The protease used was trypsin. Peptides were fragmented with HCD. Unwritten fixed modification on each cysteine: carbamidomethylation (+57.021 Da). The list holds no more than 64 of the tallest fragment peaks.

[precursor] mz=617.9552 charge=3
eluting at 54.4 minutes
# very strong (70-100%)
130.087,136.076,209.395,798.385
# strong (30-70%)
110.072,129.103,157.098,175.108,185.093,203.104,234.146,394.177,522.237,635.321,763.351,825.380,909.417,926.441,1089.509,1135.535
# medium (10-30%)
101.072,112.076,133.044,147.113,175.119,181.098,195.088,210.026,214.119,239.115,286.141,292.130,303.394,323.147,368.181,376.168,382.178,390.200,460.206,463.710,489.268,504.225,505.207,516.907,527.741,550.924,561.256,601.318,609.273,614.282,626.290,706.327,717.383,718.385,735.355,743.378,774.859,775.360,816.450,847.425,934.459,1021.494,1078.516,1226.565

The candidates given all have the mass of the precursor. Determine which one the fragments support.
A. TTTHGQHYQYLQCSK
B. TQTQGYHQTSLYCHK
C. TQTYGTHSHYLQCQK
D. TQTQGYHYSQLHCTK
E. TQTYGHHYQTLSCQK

Selected: A, TTTHGQHYQYLQCSK. Number of matched b and y ions: 19 for A, 1 for B, 1 for C, 1 for D and 4 for E.

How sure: 99%
Assignments: imm(Q) at 101.072, imm(H) at 110.072, y(1)-H2O at 129.103, y(1)-NH3 at 130.087, imm(C(cam)) at 133.044, imm(Y) at 136.076, y(1) at 147.113, a(2) at 175.108, b(2)-H2O at 185.093, internal HG at 195.088, b(2) at 203.104, y(2) at 234.146, internal TH at 239.115, b(3)-H2O at 286.141, internal YQ at 292.130, internal HGQ at 323.147, y(3)-H2O at 376.168, b(7)++ at 382.178, y(3) at 394.177, internal HGQH at 460.206, b(8)++ at 463.710, y(4)-H2O at 504.225, y(4)-NH3 at 505.207, y(12)+++ at 516.907, y(4) at 522.237, b(9)++ at 527.741, b(10)++ at 609.273, b(6) at 626.290, y(5) at 635.321, y(11)++ at 706.327, a(7) at 735.355, b(7) at 763.351, y(12)++ at 774.859, y(12)++ isotope at 775.360, y(6) at 798.385, y(13)++ at 825.380, y(7)-NH3 at 909.417, y(7) at 926.441, y(8) at 1089.509, y(9) at 1226.565